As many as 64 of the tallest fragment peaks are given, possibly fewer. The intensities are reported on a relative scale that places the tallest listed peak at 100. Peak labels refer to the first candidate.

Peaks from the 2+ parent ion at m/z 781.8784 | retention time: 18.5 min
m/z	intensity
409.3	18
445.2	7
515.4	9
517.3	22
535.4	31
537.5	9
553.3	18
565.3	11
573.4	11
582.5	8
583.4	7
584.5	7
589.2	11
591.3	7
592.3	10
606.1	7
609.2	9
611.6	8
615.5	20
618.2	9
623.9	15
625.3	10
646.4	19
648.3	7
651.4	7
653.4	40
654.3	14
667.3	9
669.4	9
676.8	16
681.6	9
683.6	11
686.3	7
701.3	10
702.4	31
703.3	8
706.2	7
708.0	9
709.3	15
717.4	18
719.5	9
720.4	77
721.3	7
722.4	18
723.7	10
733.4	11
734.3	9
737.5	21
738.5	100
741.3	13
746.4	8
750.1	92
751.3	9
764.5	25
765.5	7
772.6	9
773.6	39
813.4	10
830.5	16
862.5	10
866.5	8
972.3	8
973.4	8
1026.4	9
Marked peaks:
m/z 409.3: y3
m/z 445.2: b4
m/z 573.4: b5
m/z 623.9: y10^2
m/z 681.6: y11^2
m/z 701.3: b6
m/z 733.4: y6
m/z 738.5: y12^2
m/z 813.4: b7-NH3
m/z 830.5: b7
m/z 862.5: y7
m/z 972.3: y8-H2O
m/z 973.4: y8-NH3
m/z 1026.4: b9
Possible identities:
* SNDQKQEPVKM(+15.99)DK (99%)
Modified residues: oxidation on M11
Theoretical neutral mass: 1561.7406 Da
Precursor mass error: +1.0 ppm
Matched intensity: 23%
Measured neutral mass: 1561.742 Da

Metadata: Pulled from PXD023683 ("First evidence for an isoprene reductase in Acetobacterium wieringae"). The sample: organism: enrichment culture (Acetobacterium wieringae and Comamonas sp.); material: cells; medium: H2/bicarbonate minimal medium; treatment: no isoprene; time: 10 days. Proteolysis: trypsin. The instrument was Orbitrap Fusion Lumos, and the fragmentation method was HCD. Fragments were measured at unit resolution, so match them within 0.5 m/z.